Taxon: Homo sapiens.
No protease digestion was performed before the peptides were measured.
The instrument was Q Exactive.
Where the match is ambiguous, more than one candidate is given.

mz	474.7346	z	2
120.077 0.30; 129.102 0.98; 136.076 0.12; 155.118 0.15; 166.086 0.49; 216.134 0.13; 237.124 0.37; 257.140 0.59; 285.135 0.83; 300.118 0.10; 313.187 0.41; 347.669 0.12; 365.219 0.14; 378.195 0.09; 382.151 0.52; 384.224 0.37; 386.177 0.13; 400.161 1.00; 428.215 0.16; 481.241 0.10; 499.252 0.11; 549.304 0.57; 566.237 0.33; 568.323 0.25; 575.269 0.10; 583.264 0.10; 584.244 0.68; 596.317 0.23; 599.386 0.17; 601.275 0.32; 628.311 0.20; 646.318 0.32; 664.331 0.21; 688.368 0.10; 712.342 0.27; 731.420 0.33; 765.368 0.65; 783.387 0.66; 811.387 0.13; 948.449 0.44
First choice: HFDPSKAF (near certain)
PTMs: none; Molecular formula: C45H61N11O12; Calculated mass: 947.4501 Da; Error: +4.8 ppm; Backbone bonds with an ion: 5 of 7; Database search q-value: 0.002; Source protein: Hyaluronan mediated motility receptor (HMMR, O75330); Residues: 684-691; Species: Homo sapiens; Order not shown by the fragments: H1-F2, P4-S5
Matched peaks: 166.09 y1 | 216.13 int. SK | 237.12 y2 | 257.14 a2 | 285.14 b2 | 300.12 int. DPS | 313.19 int. PSK | 347.67 b6-H2O(2+) | 365.22 y3 | 382.15 b3-H2O | 384.22 int. PSKA | 400.16 b3 | 428.22 int. DPSK | 549.30 y5 | 566.24 b5-H2O | 584.24 b5 | 646.32 y6-H2O | 664.33 y6 | 712.34 b6 | 765.37 b7-H2O | 783.39 b7